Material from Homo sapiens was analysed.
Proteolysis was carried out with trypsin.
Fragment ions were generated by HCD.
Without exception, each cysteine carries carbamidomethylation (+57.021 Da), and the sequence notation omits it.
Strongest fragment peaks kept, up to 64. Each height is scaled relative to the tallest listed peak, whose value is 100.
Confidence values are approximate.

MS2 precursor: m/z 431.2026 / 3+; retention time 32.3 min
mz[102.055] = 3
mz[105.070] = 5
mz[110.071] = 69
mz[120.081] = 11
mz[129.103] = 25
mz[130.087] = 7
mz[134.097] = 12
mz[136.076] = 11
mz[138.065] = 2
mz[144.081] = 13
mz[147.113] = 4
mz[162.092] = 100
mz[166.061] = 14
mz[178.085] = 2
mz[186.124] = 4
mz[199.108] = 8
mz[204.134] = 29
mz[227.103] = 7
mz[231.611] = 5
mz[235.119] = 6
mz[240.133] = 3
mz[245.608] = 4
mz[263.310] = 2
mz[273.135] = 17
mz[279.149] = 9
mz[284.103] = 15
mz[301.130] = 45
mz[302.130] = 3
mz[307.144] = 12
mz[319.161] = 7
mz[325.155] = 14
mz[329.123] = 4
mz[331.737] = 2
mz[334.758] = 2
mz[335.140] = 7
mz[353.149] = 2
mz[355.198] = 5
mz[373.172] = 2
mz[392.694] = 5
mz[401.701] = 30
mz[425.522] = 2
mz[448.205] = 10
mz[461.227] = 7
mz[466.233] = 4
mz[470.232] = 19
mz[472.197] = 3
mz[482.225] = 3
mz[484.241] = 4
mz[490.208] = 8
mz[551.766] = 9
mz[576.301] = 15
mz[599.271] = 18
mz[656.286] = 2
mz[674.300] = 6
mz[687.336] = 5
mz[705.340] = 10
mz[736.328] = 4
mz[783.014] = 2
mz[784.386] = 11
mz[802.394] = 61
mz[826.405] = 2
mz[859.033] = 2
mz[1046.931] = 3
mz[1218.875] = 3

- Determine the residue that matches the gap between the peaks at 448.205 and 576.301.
  The peaks are 128.096 apart, matching lysine (K) with residue mass 128.095.

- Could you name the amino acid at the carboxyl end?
  K, lysine.

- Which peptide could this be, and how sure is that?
  1. (+42.01)-FYHPEKEDGK (high, 99%)

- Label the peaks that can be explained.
  102.055 immonium E, 110.071 immonium H, 120.081 immonium F, 129.103 y1-H2O, 130.087 y1-NH3, 136.076 immonium Y, 147.113 y1, 162.092 a1, 186.124 y2-H2O, 199.108 internal PE-CO, 204.134 y2, 227.103 internal PE, 235.119 internal HP, 245.608 b3²⁺, 273.135 internal YH-CO, 301.130 internal YH, 319.161 y3, 325.155 a2, 335.140 b2-H2O, 353.149 b2, 355.198 internal PEK, 373.172 internal KED, 392.694 y7-H2O²⁺, 401.701 y7²⁺, 448.205 y4, 461.227 y8-H2O²⁺, 470.232 y8²⁺, 472.197 b3-H2O, 484.241 internal PEKE, 490.208 b3, 551.766 y9²⁺, 576.301 y5, 599.271 internal PEKED, 656.286 internal PEKEDG, 687.336 y6-H2O, 705.340 y6, 784.386 y7-H2O, 802.394 y7

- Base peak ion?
  m/z 162.092, ion a1, the first residue (F), charge 1+, minus CO.

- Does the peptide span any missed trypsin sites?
  The sequence shows 1: after K6.

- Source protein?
  Complement C3 (C3, P01024), residues 1492 to 1501.

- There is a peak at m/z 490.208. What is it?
  m/z 490.208 corresponds to b3, i.e. the first 3 residues (FYH), charge 1+.